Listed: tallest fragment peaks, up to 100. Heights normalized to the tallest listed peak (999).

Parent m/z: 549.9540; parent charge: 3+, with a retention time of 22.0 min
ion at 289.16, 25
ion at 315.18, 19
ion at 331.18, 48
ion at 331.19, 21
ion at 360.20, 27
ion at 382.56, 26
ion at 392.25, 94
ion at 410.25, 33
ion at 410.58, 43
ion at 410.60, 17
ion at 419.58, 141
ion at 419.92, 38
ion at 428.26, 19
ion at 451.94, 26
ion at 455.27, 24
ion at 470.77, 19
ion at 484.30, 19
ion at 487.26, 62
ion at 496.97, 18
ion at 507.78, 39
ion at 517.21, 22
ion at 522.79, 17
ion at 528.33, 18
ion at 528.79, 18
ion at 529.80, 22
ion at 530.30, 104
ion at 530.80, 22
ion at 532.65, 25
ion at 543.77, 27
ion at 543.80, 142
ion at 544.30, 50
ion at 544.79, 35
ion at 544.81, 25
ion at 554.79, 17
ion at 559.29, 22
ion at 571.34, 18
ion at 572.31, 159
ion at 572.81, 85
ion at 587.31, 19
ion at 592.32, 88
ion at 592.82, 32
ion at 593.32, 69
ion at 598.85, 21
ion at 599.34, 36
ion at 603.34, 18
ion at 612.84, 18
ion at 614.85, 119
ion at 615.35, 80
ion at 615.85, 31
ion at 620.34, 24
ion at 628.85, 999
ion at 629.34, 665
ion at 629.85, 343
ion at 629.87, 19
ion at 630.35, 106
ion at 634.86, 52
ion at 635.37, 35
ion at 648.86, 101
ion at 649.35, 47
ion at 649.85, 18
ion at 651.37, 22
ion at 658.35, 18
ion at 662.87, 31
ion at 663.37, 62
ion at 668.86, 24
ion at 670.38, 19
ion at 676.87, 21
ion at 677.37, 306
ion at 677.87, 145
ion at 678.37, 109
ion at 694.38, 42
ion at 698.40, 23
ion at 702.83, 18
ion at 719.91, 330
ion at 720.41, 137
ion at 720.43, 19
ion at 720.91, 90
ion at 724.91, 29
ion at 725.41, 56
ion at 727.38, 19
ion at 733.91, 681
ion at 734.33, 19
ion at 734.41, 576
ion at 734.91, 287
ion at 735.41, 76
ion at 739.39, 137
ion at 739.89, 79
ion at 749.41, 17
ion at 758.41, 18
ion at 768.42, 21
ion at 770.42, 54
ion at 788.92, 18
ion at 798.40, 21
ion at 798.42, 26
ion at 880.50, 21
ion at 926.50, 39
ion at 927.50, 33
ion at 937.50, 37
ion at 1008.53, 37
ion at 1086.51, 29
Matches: {"AVC[+57.0215]KAGAAERELPLY": "99%"}
Modified residues: carbamidomethylation on C3
Chemical formula: C72H118N20O22S
Calculated mass: 1646.8450 Da
Explained intensity: 33%
Bond coverage: 8 of 14
Source protein: Gamma-enolase (ENO2, P09104)
Residues whose order the peaks leave open: A1-V2, K4-A5, G6-R10
Matched peaks: 392.25: y(3), 739.39: y(13)++, 331.18: b(3), 530.30: b(5), 507.78: b(10)++, 572.31: b(11)++, 628.85: b(12)++, 419.58: b(12)+++, 677.37: b(13)++, 733.91: b(14)++

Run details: This sample is of Homo sapiens origin. Conditions of this sample: material: neural retina; clinical group: healthy (no visual impairment). Enzyme: chymotrypsin. Instrument of acquisition: timsTOF Pro 2. The fragment scans are low resolution (about ±0.5 m/z).